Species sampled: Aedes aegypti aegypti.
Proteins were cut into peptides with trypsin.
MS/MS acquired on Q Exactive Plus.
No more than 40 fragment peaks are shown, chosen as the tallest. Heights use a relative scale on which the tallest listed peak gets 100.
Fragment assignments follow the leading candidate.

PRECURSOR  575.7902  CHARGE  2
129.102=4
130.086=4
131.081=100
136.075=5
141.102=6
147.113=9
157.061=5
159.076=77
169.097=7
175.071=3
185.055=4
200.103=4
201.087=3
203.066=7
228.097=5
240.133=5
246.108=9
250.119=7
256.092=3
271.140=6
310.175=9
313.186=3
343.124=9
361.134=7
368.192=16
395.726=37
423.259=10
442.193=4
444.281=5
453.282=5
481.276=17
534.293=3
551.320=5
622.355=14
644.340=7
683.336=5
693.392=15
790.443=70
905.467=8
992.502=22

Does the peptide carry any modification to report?
No, none.

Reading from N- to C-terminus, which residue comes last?
Lysine, written K.

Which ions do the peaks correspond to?
y1 +K 147.113
y2 +Y 310.175
y3 +L 423.259
y4 +Q 551.320
y5 +A 622.355
y6 +A 693.392
y7 +P 790.443
y7^2 395.726
y8 +D 905.467
y9 +S 992.502
b2 +SA 159.076
b3 +S 246.108
b4 +D 361.134
y1-H2O 129.102
y1-NH3 130.086
y4-NH3 534.293
b3-H2O 228.097
b4-H2O 343.124
a2 131.081
int(PA-CO) 141.102
int(PA) 169.097
int(SD-CO) 175.071
int(SD-H2O) 185.055
int(AQ) 200.103
int(SD) 203.066
int(PAA) 240.133
int(AAQ) 271.140
int(AQL) 313.186
int(PAAQ) 368.192
int(PAAQL) 481.276
int(PAAQLY) 644.340
immonium Y 136.075

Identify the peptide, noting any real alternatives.
SASDPAAQLYK, probability 0.99

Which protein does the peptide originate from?
AAEL006126-PA (AaeL_AAEL006126, Q177I5), residues 2045 to 2055 (not unique: other genes encoding it, 2).

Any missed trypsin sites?
Count: 0.

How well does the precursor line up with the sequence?
The deviation from the calculated m/z of 575.7906 is -0.7 ppm.

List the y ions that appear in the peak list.
y1, y2, y3, y4, y5, y6, y7, y8 and y9.